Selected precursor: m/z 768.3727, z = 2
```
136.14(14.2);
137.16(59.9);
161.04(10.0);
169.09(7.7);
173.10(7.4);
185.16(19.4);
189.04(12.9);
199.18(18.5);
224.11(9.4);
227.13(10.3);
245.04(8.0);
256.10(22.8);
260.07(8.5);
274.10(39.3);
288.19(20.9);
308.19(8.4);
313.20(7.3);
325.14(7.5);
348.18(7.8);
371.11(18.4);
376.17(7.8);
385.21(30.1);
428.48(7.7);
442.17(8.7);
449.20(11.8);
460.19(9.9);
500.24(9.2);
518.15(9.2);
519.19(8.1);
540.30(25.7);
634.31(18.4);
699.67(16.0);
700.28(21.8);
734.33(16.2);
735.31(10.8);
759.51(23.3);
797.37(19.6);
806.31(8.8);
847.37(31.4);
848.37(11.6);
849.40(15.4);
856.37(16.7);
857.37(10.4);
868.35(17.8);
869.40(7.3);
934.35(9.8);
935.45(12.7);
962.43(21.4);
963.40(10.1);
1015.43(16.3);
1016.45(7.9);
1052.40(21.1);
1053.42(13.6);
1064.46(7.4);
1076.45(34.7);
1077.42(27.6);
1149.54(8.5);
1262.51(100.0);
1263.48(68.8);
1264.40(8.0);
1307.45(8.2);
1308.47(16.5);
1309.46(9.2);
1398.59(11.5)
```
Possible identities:
* HK(+8)WNDFAEDSLR(+10), 99%
Elemental formula: C55[13C]12H96N14[15N]6O21; Calculated mass: 1534.7284 Da; Intensity explained: 45%; Bonds covered: 9 of 11; Species: Homo sapiens; Precursor neutral mass: 1534.731 Da
Peak labels: 185.16 y1, 256.10 b2-H2O, 274.10 b2, 385.21 y3, 442.17 b3-H2O, 460.19 b3, 500.24 y4, 700.28 y6, 759.51 prec-H2O(2+), 847.37 y7, 848.37 y7 13C, 962.43 y8, 963.40 y8 13C, 1076.45 y9, 1077.42 y9 13C, 1262.51 y10, 1263.48 y10 13C, 1398.59 y11

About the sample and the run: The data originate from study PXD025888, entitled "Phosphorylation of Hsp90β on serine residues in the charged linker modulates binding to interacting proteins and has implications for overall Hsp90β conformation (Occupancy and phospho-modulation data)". The analysed material came from Homo sapiens. Mass spectrometer: Orbitrap Fusion. Fragments were measured at unit resolution, so match them within 0.5 m/z.